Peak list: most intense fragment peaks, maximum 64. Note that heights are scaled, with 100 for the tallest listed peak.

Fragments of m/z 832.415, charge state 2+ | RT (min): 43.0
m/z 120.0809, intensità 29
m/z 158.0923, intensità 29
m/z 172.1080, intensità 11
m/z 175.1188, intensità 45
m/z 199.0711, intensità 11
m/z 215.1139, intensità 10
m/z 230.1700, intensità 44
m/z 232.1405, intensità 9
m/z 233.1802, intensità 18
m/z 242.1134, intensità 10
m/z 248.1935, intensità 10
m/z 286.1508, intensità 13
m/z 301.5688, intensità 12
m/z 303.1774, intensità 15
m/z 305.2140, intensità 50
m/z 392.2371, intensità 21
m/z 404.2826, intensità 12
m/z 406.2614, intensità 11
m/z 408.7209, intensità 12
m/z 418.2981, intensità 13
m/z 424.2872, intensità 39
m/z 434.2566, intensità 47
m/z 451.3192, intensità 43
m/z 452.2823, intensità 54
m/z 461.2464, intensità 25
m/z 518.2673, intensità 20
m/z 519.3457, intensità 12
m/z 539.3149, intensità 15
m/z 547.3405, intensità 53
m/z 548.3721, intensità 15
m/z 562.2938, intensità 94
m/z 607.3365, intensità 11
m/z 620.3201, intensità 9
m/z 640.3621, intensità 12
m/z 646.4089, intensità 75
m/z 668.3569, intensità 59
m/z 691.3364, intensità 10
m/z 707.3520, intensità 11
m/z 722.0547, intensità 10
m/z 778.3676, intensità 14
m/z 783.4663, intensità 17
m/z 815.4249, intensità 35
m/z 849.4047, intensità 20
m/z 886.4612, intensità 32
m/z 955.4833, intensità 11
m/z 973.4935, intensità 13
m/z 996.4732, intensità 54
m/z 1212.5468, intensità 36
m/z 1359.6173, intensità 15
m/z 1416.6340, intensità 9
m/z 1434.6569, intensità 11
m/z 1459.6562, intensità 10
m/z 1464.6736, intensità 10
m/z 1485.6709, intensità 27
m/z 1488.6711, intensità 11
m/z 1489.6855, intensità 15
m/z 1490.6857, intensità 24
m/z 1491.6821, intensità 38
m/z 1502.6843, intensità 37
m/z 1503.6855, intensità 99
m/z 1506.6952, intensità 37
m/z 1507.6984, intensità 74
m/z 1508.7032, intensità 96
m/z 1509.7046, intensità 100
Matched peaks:
  175.12 y1 +R
  232.14 y2 +G
  303.18 y3 +A
  461.25 y5 +GT
  562.29 y6 +T
  691.34 y7 +E
  778.37 y8 +S
  849.40 y9 +A
  996.47 y10 +F
  1212.55 y12 +SE
  452.28 b1 +[+304.2071]-F
  539.31 b2 +S
  668.36 b3 +E
  815.42 b4 +F
  886.46 b5 +A
  973.49 b6 +S
  158.09 y1-NH3
  215.11 y2-NH3
  286.15 y3-NH3
  955.48 b6-H2O
  424.29 a1
  640.36 a3
  120.08 imm(F)
  305.21 tag ion
Call: [+304.2071]-FSEFASETGTAGR
Certainty: 99%
Alternative assignments: n/a
Modifications: a TMTpro tag on the N-terminus
Elemental formula: C66[13C]7H111N17[15N]2O25
Matched intensity: 39%
Bond coverage: 11 of 12

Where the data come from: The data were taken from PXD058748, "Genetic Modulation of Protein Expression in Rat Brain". Sample from Rattus norvegicus. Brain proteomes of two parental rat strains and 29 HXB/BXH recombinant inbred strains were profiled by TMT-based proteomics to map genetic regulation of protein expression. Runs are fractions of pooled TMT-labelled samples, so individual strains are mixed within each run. The sample: material: whole brain. The protease used was trypsin. Run on Orbitrap Fusion, fragmented with HCD.